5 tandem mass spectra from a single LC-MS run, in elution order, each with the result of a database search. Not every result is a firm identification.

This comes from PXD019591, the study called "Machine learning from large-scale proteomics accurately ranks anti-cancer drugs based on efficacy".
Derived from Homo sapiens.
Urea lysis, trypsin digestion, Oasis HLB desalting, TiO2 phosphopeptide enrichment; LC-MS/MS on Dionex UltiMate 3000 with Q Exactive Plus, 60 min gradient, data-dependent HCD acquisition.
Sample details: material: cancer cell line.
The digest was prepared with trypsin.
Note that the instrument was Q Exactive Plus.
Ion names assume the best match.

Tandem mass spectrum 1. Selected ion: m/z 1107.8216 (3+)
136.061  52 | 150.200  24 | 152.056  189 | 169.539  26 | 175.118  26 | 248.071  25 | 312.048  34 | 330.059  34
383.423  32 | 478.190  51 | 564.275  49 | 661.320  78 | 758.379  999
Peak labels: 175.118 -> y(1) | 478.190 -> b(5) | 564.275 -> y(4) | 661.320 -> y(5) | 758.379 -> y(6)
Best hit: AYDGAGQPSAAYLSMSQGAVANANST(+79.97)PPPYER - 25%; else AYDGAGQPSAAYLSMSQGAVANANS(+79.97)TPPPYER - 15%; else AYDGAGQPSAAY(+79.97)LSMSQGAVANANSTPPPYER - 5%

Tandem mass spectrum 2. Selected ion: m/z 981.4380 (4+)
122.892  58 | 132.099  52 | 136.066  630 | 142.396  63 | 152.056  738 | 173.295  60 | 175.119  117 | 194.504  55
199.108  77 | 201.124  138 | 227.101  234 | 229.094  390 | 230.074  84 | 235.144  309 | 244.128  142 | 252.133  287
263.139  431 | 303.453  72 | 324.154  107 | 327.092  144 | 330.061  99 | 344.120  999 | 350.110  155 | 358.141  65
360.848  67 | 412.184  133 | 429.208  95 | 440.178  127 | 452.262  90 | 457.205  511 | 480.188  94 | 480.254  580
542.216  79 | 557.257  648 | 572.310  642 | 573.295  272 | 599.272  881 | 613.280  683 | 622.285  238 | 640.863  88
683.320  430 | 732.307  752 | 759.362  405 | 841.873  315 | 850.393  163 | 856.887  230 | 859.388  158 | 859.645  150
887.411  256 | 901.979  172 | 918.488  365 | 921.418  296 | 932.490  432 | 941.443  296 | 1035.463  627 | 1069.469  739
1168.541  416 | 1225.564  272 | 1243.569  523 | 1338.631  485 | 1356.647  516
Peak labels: 175.119 -> y(1) | 235.144 -> a(2) | 263.139 -> b(2) | 557.257 -> y(10) 2+ | 572.310 -> y(5) | 887.411 -> y(8) | 941.443 -> b(8)-H2O
Best hit: YVEPPEMIGPMRPEQFSDEVEPAT(+79.97)PEEGEPATQR - 45%; else YVQPPEMIGPMRPEQFS(+79.97)DEVEPATPEEGEPATQR via the M+1 peak - 5%; else YVQPPEMIGPMRPEQFSDEVEPAT(+79.97)PEEGEPATQR via the M+1 peak - 5%

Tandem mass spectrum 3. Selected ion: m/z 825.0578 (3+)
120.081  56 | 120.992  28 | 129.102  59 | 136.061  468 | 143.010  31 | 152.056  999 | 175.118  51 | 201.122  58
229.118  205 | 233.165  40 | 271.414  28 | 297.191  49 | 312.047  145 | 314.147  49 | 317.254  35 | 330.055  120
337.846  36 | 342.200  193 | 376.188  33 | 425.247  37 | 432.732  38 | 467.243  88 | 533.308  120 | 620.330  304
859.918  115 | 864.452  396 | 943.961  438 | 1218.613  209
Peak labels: 120.081 -> immonium F | 175.118 -> y(1) | 201.122 -> a(2) | 229.118 -> b(2) | 297.191 -> internal PAK | 342.200 -> b(3) | 376.188 -> internal DIF | 425.247 -> internal PAKQ | 432.732 -> y(8) 2+ | 467.243 -> y(9)-H3PO4 2+ | 533.308 -> y(5) | 620.330 -> y(6) | 859.918 -> y(16)-H3PO4 2+ | 864.452 -> y(8) | 943.961 -> y(18)-H3PO4 2+ | 1218.613 -> y(12)-H3PO4
Best hit: IDIFPAKQEN(+0.98)GDLS(+79.97)PFSGTSLR - 85%
Modifications: deamidation on N10 and phosphorylation on S14
Chemical formula: C106H166N27O39P
Organism: Homo sapiens

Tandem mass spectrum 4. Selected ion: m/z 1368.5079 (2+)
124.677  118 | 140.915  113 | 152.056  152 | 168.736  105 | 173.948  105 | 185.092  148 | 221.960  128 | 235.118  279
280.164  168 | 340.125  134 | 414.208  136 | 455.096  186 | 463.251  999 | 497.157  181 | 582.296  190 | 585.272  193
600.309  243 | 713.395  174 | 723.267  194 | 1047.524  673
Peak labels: 185.092 -> internal PS | 235.118 -> internal HP | 463.251 -> y(4) | 582.296 -> y(5)-H2O | 600.309 -> y(5) | 713.395 -> y(6) | 1047.524 -> y(9)
Best hit: SGVSS(+79.97)DNEDDDDEEDGNYLHPSLF - 25%; else SGVS(+79.97)SDNEDDDDEEDGNYLHPSLF - 25%; else S(+79.97)GVSSDNEDDDDEEDGNYLHPSLF - 10%

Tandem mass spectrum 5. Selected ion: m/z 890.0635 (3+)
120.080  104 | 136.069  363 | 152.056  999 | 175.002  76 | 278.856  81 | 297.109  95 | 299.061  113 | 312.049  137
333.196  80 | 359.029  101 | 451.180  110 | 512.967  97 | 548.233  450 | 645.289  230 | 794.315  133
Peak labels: 120.080 -> immonium F | 297.109 -> y(2) | 451.180 -> y(4) | 548.233 -> y(5) | 645.289 -> y(6)
Best hit: FDPFGPIGTS(+79.97)PPGPNPDHLPPPGYD - 55%; else FDPFGPIGT(+79.97)SPPGPNPDHLPPPGYD - 5%